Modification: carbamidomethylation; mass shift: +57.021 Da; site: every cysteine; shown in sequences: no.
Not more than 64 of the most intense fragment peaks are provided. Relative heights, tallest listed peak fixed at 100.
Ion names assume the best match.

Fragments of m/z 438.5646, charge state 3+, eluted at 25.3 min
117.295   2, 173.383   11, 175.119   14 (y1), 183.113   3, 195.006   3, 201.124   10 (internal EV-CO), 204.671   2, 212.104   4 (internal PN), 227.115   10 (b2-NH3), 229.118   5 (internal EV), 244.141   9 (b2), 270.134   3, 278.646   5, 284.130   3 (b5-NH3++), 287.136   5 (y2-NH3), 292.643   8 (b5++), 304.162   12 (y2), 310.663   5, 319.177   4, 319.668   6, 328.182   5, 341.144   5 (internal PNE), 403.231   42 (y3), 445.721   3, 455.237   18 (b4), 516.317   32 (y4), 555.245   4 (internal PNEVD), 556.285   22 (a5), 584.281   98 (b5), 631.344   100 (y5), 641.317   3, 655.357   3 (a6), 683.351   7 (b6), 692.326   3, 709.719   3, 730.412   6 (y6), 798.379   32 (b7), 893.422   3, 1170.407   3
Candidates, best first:
* SRPNEVDIVER - very high, 99%
Elemental formula: C54H92N18O20; Bonds covered: 8 of 10; Protein match: Chaperone protein ClpB (clpB, A0A0D8FVV8); Residues: 395-405; Species: Ferrimicrobium acidiphilum; Cleavage: one end was not made by the enzyme

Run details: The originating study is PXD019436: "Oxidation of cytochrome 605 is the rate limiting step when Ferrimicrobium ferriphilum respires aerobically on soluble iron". The biological source of the sample is Ferrimicrobium acidiphilum DSM 19497. Proteolytic enzyme: trypsin. The peptide ions were fragmented by HCD; the mass spectrometer was Orbitrap Fusion.